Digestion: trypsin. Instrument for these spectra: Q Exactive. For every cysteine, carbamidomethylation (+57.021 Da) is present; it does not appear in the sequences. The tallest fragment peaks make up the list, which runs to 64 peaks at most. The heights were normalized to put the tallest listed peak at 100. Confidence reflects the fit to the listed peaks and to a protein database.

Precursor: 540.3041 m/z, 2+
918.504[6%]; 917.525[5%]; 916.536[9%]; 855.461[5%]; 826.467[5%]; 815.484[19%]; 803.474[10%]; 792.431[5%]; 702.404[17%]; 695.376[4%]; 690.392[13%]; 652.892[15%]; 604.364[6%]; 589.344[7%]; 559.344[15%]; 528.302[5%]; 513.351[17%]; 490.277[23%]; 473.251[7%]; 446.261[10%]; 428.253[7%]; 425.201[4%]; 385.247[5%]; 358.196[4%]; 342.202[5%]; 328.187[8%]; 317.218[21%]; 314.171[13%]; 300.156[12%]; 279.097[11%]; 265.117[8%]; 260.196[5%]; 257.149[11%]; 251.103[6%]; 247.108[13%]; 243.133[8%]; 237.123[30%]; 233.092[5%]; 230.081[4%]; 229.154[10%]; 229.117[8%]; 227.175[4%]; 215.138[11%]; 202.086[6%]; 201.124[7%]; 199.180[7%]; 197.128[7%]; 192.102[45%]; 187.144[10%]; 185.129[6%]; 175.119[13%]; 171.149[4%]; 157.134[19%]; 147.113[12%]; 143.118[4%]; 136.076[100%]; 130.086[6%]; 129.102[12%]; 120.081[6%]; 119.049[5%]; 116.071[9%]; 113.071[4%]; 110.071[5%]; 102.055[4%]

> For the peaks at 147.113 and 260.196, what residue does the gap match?
The spacing comes out at 113.083. That corresponds to leucine or isoleucine (L/I), residue mass 113.084.

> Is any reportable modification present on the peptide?
Yes. Present: methylation on E4.

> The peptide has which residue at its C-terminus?
K (lysine).

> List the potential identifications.
1) YTLE[Methyl]LEGLK [strong]

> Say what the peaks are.
E immonium	102.055
y1-H2O	129.102
y1-NH3	130.086
Y immonium	136.076
y1	147.113
a2	237.123
b2-H2O	247.108
y2	260.196
b2	265.117
internal LEG	300.156
y3	317.218
internal TLE[Methyl]	358.196
y4-H2O	428.253
y4	446.261
y5	559.344
y6	702.404
y7	815.484
y8	916.536

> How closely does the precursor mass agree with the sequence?
The expected m/z is 540.3028, making the error +2.4 ppm.